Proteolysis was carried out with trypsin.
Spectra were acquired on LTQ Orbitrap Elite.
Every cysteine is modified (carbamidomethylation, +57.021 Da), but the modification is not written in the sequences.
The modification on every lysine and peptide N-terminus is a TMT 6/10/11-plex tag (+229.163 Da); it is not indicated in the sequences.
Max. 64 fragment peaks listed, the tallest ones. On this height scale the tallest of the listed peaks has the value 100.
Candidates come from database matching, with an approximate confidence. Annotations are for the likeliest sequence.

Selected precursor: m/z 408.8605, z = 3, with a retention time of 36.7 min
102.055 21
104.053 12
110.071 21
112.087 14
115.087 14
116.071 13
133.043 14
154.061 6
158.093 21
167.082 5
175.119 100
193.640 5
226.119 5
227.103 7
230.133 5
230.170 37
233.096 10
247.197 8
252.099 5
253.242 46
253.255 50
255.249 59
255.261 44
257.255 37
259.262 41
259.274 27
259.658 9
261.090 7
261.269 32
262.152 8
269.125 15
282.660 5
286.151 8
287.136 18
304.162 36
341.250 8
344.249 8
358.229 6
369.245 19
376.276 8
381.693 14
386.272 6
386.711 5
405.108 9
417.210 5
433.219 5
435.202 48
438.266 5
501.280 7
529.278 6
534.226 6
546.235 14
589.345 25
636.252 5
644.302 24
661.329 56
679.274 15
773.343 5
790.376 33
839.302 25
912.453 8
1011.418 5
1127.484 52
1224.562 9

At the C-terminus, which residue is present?
R = arginine.

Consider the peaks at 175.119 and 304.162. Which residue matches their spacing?
The separation is 129.043, consistent with glutamate (E) at residue mass 129.043.

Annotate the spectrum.
y1+: 175.119
y2+: 304.162
y3+: 435.202
y5+: 679.274
y6+: 839.302
b1+: 386.272
b1++: 193.640
b3+: 661.329
b4+: 790.376
y1-NH3+: 158.093
y2-H2O+: 286.151
y2-NH3+: 287.136
y4-H2O+: 546.235
b2-NH3+: 529.278
b3-NH3+: 644.302
b4-NH3+: 773.343
prec+: 1224.562
internal-CDE: 405.108
immonium E: 102.055
immonium M: 104.053
immonium R-NH3: 112.087
immonium C(cam): 133.043
cleaved tag: 230.170

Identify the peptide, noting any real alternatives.
RCDEMER, 99%

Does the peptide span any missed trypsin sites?
It contains 1, located after R1.

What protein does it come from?
V-type proton ATPase subunit a (MGAL_10B027985, A0A8B6DAR5), residues 58 to 64 (shared; other genes: 1).

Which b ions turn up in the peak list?
b1, b3 and b4.